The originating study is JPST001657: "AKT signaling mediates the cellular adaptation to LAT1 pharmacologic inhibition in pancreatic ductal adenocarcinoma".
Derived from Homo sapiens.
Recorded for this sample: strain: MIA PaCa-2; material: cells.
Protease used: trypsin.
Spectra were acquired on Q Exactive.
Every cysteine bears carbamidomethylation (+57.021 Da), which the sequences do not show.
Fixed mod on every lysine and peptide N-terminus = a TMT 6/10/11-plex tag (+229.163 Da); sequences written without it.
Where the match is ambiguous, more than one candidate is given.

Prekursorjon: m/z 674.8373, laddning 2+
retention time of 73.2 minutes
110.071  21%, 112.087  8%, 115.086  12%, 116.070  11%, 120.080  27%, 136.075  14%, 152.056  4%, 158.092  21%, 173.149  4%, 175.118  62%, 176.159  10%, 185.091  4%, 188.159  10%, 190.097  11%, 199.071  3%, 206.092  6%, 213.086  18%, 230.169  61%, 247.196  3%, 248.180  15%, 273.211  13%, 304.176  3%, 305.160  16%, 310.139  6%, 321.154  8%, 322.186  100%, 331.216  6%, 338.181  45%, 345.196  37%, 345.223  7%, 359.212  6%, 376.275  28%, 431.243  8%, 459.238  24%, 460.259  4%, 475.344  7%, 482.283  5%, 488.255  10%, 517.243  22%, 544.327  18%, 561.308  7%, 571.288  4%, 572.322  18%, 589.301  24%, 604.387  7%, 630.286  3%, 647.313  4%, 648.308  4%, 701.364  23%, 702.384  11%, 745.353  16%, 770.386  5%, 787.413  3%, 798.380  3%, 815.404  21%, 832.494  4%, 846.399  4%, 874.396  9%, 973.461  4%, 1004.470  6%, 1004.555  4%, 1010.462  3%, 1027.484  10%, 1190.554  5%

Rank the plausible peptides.
DNLENPDFR (confidence 0.99)

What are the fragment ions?
112.09 imm R-NH3; 120.08 imm F; 158.09 y1-NH3; 175.12 y1; 185.09 int PD-CO; 213.09 int PD; 230.17 cleaved tag; 304.18 y2-H2O; 305.16 y2-NH3; 322.19 y2; 345.20 b1; 431.24 a2; 459.24 b2; 517.24 y4-NH3; 544.33 a3; 572.32 b3; 648.31 y5; 701.36 b4; 787.41 a5; 798.38 b5-NH3; 815.40 b5; 1004.47 y8; 1010.46 b7-NH3; 1027.48 b7

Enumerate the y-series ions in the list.
y1, y2, y5 and y8.

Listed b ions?
b1, b2, b3, b4, b5 and b7.

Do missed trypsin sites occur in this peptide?
None.

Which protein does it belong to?
1-phosphatidylinositol 4,5-bisphosphate phosphodiesterase gamma-2 (PLCG2, P16885), residues 945 to 953.